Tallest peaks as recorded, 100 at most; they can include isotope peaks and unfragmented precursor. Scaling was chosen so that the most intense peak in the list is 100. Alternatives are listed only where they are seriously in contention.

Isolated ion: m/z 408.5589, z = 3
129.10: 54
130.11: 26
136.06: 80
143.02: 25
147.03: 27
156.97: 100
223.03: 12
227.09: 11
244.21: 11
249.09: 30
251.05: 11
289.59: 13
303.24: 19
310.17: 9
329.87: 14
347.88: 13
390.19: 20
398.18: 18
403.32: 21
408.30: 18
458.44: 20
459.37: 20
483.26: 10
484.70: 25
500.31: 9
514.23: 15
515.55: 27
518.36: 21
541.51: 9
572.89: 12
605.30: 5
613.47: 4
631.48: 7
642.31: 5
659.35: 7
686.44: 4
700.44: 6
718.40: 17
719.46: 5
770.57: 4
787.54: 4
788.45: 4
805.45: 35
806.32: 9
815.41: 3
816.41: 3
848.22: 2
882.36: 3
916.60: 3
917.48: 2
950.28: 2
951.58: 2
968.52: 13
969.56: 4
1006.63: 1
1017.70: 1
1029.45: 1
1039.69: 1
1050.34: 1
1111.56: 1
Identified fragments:
| m/z | ion |
|---|---|
| 136.06 | imm. Y |
| 129.10 | y(1)-H2O |
| 805.45 | y(7) |
| 147.03 | y(1) |
| 484.70 | y(8)(2+) |
| 143.02 | b(2) |
| 518.36 | y(4) |
| 403.32 | y(7)(2+) |
| 390.19 | y(3) |
| 718.40 | y(6) |
| 968.52 | y(8) |
| 500.31 | y(4)-H2O |
| 806.32 | y(7) iso1 |
| 541.51 | y(9)(2+) |
| 631.48 | y(5) |
| 700.44 | y(6)-H2O |
| 719.46 | y(6) iso1 |
| 969.56 | y(8) iso1 |
| 788.45 | y(7)-NH3 |
Proposed sequence: AALYSSIKNEK
Reliability: almost certain
Mods: none
Precursor mass error: -0.7 ppm
Backbone bonds with an ion: 8 of 10
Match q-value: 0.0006
Source protein: Isoform 2 of PH and SEC7 domain-containing protein 1 (Psd, Q5DTT2-2)
Species: Mus musculus

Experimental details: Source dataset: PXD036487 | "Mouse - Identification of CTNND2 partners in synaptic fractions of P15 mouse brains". Sampled organism(s): Mus musculus. Recorded for this sample: strain: Swiss; material: brain synaptic membrane fraction; time: postnatal day 15. Protein cleavage by trypsin. Instrument: Orbitrap Fusion (fragmentation by HCD). Fragment masses are of low resolution, good to about 0.5 m/z.